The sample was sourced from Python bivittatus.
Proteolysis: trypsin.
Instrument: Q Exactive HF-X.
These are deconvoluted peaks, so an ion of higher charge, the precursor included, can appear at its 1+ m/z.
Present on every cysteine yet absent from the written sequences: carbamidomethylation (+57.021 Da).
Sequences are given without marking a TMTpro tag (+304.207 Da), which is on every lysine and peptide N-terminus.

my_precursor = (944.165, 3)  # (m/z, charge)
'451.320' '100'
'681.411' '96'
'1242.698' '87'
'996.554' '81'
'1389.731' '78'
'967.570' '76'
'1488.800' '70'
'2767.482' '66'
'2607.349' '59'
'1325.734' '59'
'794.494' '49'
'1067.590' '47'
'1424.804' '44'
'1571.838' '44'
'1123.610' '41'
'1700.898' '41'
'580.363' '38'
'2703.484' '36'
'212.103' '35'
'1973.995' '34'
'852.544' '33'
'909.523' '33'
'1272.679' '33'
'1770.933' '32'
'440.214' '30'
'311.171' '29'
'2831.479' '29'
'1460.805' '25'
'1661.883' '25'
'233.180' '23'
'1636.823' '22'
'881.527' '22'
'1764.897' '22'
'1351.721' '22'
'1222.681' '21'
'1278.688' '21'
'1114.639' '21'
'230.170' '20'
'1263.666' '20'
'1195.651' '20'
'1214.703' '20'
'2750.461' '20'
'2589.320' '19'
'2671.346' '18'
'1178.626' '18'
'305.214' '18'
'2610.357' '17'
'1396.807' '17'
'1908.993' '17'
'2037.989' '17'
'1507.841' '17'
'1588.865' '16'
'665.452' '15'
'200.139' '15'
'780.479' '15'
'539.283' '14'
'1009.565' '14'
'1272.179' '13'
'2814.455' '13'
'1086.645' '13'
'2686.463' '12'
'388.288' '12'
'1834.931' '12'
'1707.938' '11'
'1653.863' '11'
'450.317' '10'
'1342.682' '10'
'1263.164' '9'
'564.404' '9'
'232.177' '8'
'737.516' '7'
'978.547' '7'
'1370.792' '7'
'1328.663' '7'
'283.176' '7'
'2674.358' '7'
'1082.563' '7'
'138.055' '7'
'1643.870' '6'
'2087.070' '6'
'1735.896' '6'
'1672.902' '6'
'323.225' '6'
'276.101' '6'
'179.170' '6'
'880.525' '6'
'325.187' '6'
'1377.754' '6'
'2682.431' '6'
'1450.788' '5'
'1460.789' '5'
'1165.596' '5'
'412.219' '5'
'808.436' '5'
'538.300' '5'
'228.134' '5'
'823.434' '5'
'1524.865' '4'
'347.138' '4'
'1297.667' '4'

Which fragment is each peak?
y(1) = 451.320; y(2) = 580.363; y(3) = 681.411; y(4) = 794.494; y(5) = 909.523; y(6) = 996.554; y(7) = 1067.590; y(8) = 1195.651; y(9) = 1342.682; b(1) = 737.516; b(2) = 852.544; b(3) = 967.570; b(4) = 1114.639; b(5) = 1242.698; b(6) = 1389.731; b(7) = 1488.800; b(10) = 1834.931; y(6)-18 = 978.547; y(8)-17 = 1178.626; y(9)-64 = 1278.688; y(10)-64 = 1377.754; b(6)-64 = 1325.734; b(7)-64 = 1424.804; b(8)-64 = 1571.838; b(10)-64 = 1770.933; a(4) = 1086.645; a(5) = 1214.703; a(7) = 1460.805; int M[Oxidation]QA = 347.138; cleaved tag = 305.214

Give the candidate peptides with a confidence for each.
KDDFQM[Oxidation]VM[Oxidation]QASDITEK
Match confidence: almost certain, 99%
Could also be: none in contention

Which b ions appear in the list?
b1, b2, b3, b4, b5, b6, b7 and b10.

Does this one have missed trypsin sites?
The sequence shows 1: after K1.